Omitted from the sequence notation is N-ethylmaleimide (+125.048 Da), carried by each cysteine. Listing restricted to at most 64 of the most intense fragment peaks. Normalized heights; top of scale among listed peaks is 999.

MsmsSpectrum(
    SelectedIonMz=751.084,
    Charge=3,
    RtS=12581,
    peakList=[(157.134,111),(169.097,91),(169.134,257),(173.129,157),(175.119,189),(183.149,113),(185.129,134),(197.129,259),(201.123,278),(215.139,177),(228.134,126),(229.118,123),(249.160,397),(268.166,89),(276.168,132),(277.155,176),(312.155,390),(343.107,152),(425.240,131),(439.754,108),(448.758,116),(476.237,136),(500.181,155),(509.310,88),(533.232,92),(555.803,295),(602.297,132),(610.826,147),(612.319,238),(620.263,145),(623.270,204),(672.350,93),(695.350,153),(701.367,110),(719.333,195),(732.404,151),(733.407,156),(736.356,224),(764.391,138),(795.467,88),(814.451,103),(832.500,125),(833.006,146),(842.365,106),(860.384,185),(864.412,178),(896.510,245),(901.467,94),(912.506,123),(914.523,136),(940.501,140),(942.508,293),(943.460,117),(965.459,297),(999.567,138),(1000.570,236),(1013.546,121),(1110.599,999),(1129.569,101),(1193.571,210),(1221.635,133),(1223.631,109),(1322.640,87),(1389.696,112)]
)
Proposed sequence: ELKESLLTVQPAGALVNLCK
Confidence: 90%
Not ruled out: none
Modified residues: only the fixed ones; Share of listed intensity explained: 27%; Species: Drosophila melanogaster; Observed mass: 2250.230 Da
Peak assignments:
a2	215.14
b8-H2O++	448.76
internal-PAGALV	509.31
y10++	555.80
y4	602.30
y5	701.37
b7-H2O	795.47
y6	814.45
b8-H2O	896.51
b8	914.52
y8	942.51
y9	1013.55
y10	1110.60
y11-NH3	1221.64

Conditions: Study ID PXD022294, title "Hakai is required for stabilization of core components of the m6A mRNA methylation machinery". Organism(s): Drosophila melanogaster. Recorded for this sample: strain: S2R+; material: cells; genotype: control knockdown (lacZ dsRNA). The digestion used trypsin. Instrument used: Q Exactive Plus. Fragmentation used: HCD.